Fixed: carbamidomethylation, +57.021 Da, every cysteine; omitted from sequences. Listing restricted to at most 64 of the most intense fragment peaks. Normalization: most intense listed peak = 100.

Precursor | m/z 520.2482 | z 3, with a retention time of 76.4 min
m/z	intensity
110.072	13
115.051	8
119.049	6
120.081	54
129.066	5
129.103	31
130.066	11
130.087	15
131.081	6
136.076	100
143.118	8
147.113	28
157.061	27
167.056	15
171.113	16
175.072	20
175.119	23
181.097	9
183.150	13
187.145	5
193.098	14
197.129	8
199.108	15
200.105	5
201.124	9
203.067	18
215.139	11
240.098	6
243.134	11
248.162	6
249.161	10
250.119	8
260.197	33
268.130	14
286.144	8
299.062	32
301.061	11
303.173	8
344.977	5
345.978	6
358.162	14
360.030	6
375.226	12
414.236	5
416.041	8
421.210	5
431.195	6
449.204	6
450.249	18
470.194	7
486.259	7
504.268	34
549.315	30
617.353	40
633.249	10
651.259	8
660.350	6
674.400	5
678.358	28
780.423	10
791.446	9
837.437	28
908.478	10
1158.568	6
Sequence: SDPTSYAGYIEDLK (99%)
Modifications: none
Chemical formula: C69H103N15O26
Share of listed intensity explained: 45%
Backbone bonds with an ion: 10 of 13
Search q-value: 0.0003
Residues the ladder does not order: S1-D2, P3-T4, S5-Y6
Assignments: 129.103 [y(1)-H2O+], 130.087 [y(1)-NH3+], 136.076 [Y immonium], 147.113 [y(1)+], 175.072 [a(2)+], 203.067 [b(2)+], 260.197 [y(2)+], 358.162 [IED internal], 375.226 [y(3)+], 449.204 [PTSY internal], 470.194 [b(5)-H2O+], 486.259 [y(4)-H2O+], 504.268 [y(4)+], 617.353 [y(5)+], 633.249 [b(6)-H2O+], 651.259 [b(6)+], 780.423 [y(6)+], 837.437 [y(7)+], 908.478 [y(8)+], 1158.568 [y(10)+]

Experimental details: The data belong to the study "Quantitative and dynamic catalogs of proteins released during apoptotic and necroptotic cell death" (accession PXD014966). Organism of origin: Homo sapiens. The study maps proteins released by human myeloid cells undergoing TNF-induced apoptosis or necroptosis using label-free proteomics in time-course experiments. These runs are total proteomes of cells treated with vehicle, a caspase inhibitor, or TNF plus a SMAC mimetic for 1 to 7 hours. Sample conditions: time: 7 h; method: label-free. Enzyme: trypsin. Peptides were fragmented with HCD.